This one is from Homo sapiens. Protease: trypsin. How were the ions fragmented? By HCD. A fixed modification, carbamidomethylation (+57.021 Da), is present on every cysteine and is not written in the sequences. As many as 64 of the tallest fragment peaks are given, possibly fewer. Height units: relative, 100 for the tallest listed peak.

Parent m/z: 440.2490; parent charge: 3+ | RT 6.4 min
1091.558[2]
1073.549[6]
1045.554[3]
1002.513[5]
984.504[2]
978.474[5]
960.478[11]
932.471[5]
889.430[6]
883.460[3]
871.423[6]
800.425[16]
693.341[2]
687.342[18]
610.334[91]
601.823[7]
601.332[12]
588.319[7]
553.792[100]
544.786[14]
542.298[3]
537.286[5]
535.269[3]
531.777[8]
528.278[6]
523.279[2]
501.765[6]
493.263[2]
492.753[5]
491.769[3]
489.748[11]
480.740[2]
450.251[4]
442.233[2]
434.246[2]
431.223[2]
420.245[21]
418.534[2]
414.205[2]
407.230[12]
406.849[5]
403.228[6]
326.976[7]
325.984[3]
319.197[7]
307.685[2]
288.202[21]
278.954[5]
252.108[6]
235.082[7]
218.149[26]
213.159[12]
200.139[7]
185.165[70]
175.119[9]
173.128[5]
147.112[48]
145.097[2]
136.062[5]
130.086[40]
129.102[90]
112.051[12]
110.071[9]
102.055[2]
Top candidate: VLKREGTDTTAK (prob. 0.99)
Chemical formula: C55H99N17O20 | Precursor mass error: -0.0 ppm | Bonds covered: 9 of 11 | Taxon: Homo sapiens
Annotation: {"553.792": "y10 2+", "610.334": "y11 2+", "129.102": "y1-H2O", "185.165": "a2", "147.112": "y1", "130.086": "y1-NH3", "218.149": "y2", "420.245": "y4", "544.786": "y10-H2O 2+", "213.159": "b2", "601.332": "y11-H2O 2+", "960.478": "y9-H2O", "489.748": "y9 2+", "319.197": "y3", "601.823": "y11-NH3 2+", "200.139": "y2-H2O", "978.474": "y9", "450.251": "b8 2+", "491.769": "b9-H2O 2+", "542.298": "b10-H2O 2+", "535.269": "y5", "434.246": "p-H2O 3+", "102.055": "imm(E)", "693.341": "y7", "480.740": "y9-H2O 2+"}